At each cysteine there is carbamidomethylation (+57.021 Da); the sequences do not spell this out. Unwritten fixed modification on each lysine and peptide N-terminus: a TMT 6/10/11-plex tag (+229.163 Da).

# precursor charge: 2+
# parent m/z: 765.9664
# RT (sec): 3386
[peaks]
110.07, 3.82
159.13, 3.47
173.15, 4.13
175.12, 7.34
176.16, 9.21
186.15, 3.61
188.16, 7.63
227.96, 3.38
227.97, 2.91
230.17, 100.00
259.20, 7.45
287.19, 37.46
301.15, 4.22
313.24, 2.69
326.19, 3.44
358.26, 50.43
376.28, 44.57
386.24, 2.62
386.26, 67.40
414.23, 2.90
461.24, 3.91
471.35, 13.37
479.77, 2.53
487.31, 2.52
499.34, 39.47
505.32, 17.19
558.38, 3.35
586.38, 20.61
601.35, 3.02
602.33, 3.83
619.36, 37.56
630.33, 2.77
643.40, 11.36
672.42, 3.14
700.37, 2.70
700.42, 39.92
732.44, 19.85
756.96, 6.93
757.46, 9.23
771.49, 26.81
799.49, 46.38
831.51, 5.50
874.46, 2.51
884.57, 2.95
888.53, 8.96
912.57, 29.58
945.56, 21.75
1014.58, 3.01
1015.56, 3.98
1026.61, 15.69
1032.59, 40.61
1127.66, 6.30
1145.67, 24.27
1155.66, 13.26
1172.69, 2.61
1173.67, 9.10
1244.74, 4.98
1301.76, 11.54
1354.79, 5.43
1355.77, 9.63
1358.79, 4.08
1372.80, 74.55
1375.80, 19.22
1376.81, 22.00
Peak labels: tag ion 230.17 | a1 259.20 | b1 287.19 | internal SGGV 301.15 | a2 358.26 | y1 376.28 | b2 386.26 | a3 471.35 | y2-H2O 487.31 | b3 499.34 | y2 505.32 | a4 558.38 | b4 586.38 | y3-H2O 601.35 | y3-NH3 602.33 | y3 619.36 | b5 643.40 | a6 672.42 | b6 700.42 | y4 732.44 | p-H2O++ 756.96 | p-NH3++ 757.46 | a7 771.49 | b7 799.49 | y5 831.51 | a8 884.57 | y6 888.53 | b8 912.57 | y7 945.56 | y8-H2O 1014.58 | y8-NH3 1015.56 | b9 1026.61 | y8 1032.59 | y9-H2O 1127.66 | y9 1145.67 | b10 1155.66 | y10 1244.74
First choice: GVISGGVINEK, 0.99
Formula: C62[13C]8H121N15[15N]2O20 | Monoisotopic mass: 1529.9183 Da | Matched intensity: 78% | From protein: RH19136p (CG9645, Q8SY93) | Position in protein: 482-492 | Observed mass: 1529.918 Da

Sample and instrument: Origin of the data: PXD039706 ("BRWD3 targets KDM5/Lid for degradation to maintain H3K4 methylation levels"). Material from Drosophila melanogaster was analysed. Sample conditions: material: embryos; time: 18-24 h after egg laying; extract: anti-HA immunoprecipitation; mixed conditions: BRWD3-HA IP and Oregon-R control IP, 3 replicates each. Cleaved with trypsin. For these measurements the instrument was Orbitrap Fusion and fragmentation was done by HCD.